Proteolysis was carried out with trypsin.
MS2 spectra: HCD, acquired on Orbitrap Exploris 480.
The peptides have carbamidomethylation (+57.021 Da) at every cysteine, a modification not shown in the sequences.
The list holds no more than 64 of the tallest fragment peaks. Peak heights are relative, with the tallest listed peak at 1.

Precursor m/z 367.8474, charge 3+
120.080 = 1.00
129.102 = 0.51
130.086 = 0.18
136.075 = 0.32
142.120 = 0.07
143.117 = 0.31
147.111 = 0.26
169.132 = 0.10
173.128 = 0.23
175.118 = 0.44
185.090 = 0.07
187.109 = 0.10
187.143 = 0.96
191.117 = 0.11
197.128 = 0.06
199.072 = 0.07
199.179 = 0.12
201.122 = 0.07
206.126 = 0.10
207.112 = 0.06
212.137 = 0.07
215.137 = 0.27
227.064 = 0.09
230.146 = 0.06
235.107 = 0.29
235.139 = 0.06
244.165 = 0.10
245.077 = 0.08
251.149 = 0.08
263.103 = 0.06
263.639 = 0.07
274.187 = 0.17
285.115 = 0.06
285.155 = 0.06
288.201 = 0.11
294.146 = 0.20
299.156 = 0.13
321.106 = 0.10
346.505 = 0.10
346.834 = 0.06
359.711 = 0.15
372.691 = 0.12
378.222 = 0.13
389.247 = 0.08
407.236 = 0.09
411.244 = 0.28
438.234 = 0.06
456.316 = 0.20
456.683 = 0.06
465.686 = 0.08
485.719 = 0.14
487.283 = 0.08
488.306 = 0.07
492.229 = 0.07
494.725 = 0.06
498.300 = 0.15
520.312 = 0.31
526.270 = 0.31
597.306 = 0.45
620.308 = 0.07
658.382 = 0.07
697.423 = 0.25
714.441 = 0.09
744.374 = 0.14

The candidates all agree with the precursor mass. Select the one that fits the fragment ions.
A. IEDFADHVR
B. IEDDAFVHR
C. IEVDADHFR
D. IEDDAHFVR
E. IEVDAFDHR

The answer is A. Per candidate, the matched b and y ions number 11 for A, 6 for B, 2 for C, 5 for D and 2 for E.

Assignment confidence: near certain, 99%
Assignments:
imm. F: 120.080
y5: 597.306
y1: 175.118
y4: 526.270
y3: 411.244
a2: 215.137
y2: 274.187
y6: 744.374
y8-H2O^2: 485.719
y5^2: 299.156
y6^2: 372.691
y3^2: 206.126
y4^2: 263.639
y8^2: 494.725